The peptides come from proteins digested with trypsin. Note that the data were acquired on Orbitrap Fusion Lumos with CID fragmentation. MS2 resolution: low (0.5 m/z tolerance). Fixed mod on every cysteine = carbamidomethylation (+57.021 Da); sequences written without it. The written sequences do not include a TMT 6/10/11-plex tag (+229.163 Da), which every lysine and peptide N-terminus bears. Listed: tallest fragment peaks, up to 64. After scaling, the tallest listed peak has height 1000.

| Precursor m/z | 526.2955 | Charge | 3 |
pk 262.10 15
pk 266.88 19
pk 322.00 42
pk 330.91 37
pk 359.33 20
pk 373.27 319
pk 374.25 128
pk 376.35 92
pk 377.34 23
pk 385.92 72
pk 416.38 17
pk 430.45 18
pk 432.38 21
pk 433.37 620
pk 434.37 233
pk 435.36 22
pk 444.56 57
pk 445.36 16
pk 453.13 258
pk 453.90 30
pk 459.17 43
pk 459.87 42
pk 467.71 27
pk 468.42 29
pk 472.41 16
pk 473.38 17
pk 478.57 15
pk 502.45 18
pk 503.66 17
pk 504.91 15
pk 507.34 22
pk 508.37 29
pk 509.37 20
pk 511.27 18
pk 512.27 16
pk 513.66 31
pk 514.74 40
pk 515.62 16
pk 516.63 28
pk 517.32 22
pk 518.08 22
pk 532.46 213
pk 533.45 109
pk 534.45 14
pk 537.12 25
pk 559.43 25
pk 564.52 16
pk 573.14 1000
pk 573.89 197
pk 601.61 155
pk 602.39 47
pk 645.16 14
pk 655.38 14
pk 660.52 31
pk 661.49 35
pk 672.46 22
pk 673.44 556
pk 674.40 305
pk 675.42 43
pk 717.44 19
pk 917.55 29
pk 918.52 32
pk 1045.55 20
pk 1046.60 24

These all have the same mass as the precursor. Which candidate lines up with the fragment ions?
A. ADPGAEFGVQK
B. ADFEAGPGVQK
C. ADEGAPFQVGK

C: ADEGAPFQVGK. How many b and y ions does each candidate match? 8 for A, 6 for B and 13 for C.

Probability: 0.99
Labelled peaks: y1 at 376.35 | y2 at 433.37 | y3 at 532.46 | y4 at 660.52 | y4 2+ at 330.91 | y6 2+ at 453.13 | b5 at 673.44 | b6 2+ at 385.92 | b7 at 917.55 | b8 at 1045.55 | b9 2+ at 573.14 | b10 2+ at 601.61 | a3 at 517.32 | y1 13C at 377.34 | y2 13C at 434.37 | b5 13C at 674.40